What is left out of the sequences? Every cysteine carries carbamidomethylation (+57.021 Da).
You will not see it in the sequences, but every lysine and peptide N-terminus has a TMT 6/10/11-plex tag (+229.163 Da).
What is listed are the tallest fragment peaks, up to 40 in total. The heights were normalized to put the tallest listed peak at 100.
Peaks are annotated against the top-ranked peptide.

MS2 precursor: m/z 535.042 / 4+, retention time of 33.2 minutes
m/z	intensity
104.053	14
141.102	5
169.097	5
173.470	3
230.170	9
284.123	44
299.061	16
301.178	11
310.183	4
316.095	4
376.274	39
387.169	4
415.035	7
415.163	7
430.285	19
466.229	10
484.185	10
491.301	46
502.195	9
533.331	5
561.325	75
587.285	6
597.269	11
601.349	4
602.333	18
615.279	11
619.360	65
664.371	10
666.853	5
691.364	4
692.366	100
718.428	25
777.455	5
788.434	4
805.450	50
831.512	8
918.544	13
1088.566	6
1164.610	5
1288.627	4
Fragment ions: y(1) +K 376.27, y(2) +D 491.30, y(3) +Q 619.36, y(3)²⁺ 310.18, y(4) +V 718.43, y(5) +L 831.51, y(6) +S 918.54, y(8) +DM 1164.61, y(10)²⁺ +PA 666.85, b(2) +SL 430.29, b(3) +M 561.33, b(4) +M 692.37, b(5) +L 805.45, b(8) +PAD 1088.57, y(3)-H2O 601.35, y(3)-NH3 602.33, y(3)-H2O²⁺ 301.18, b(10)-H2O 1288.63, a(3) 533.33, a(4) 664.37, a(5) 777.46, int. PA-CO 141.10, int. PA 169.10, int. PAD 284.12, int. PADM 415.16, int. PADMS 502.20, int. PADMSL 615.28, immonium M 104.05, tag ion 230.17
First choice: SLMMLPADMSLVQDK
Estimated probability: 0.99
Mods: only the fixed ones
Elemental formula: C87[13C]8H163N19[15N]2O27S3
Share of listed intensity explained: 89%
Bond coverage: 12 of 14
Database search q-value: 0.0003
Protein's organism: Chaetomium thermophilum

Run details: Sample species: Thermochaetoides thermophila. Sample conditions: strain: CGMCC 3.17990; material: mycelium; medium: CCM medium; time: 3 days growth; temperature: 30, 50 and 55 °C mixed in one TMT set; fraction: 12. Proteins were cut into peptides with trypsin. The measurements used Q Exactive Plus as the mass spectrometer and HCD for fragmentation.